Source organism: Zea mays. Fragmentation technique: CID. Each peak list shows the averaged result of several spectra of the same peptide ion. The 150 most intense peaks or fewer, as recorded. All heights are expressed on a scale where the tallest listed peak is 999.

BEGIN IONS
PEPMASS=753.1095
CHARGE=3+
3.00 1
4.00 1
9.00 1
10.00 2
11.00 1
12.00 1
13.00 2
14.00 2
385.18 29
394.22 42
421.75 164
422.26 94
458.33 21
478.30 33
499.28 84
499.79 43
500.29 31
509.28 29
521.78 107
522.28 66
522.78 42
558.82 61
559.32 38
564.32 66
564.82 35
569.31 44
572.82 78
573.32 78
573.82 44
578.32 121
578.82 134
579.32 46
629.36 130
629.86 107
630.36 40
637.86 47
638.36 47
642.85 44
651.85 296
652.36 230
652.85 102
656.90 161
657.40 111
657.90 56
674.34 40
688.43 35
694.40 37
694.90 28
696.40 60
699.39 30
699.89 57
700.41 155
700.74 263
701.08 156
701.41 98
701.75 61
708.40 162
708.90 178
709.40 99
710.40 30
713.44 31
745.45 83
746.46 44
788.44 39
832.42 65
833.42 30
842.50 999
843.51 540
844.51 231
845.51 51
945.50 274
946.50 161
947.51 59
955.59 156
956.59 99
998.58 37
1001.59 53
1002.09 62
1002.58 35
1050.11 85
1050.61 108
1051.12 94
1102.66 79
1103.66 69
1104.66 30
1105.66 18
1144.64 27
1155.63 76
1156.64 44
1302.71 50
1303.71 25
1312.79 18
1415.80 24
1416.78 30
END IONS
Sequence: SAPPRPPELPLFLPGMVVLVK
Posterior probability: 99%
Modifications: none | Formula: C108H177N25O25S | Calculated mass: 2256.3068 Da | Order not fixed by the main ion series: S1-A2, P4-R5, P6-E8, M16-V17, V18-K21
Peaks accounted for: 385.18 is int(PGMV), 421.75 is y8++, 422.26 is y8++ isotope, 458.33 is y4, 478.30 is y9++, 509.28 is b5, 521.78 is b10++, 522.28 is b10++ isotope, 522.78 is b10++ 2nd isotope, 569.31 is b11-H2O++, 578.32 is b11++, 578.82 is b11++ isotope, 579.32 is b11++ 2nd isotope, 642.85 is b12-H2O++, 651.85 is b12++, 652.36 is b12++ isotope, 652.85 is b12++ 2nd isotope, 656.90 is y12++, 657.40 is y12++ isotope, 657.90 is y12++ 2nd isotope, 674.34 is int(PPRPPE), 688.43 is y6, 699.39 is b13-H2O++, 699.89 is b13-NH3++, 700.41 is y19+++, 700.74 is y19+++ isotope, 701.08 is y19+++ 2nd isotope, 701.41 is y19+++ 3rd isotope, 708.40 is b13++, 708.90 is b13++ isotope, 709.40 is b13++ 2nd isotope, 713.44 is y13++, 745.45 is y7, 746.46 is y7 isotope, 832.42 is b8, 833.42 is b8 isotope, 842.50 is y8, 843.51 is y8 isotope, 844.51 is y8 2nd isotope, 845.51 is y8 3rd isotope, 945.50 is b9, 946.50 is b9 isotope, 947.51 is b9 2nd isotope, 955.59 is y9, 956.59 is y9 isotope, 1001.59 is y18++, 1002.09 is y18++ isotope, 1002.58 is y18++ 2nd isotope, 1050.11 is y19++, 1050.61 is y19++ isotope, 1051.12 is y19++ 2nd isotope, 1102.66 is y10, 1103.66 is y10 isotope, 1104.66 is y10 2nd isotope, 1105.66 is y10 3rd isotope, 1155.63 is b11, 1156.64 is b11 isotope, 1302.71 is b12, 1303.71 is b12 isotope, 1312.79 is y12, 1415.80 is b13, 1416.78 is b13 isotope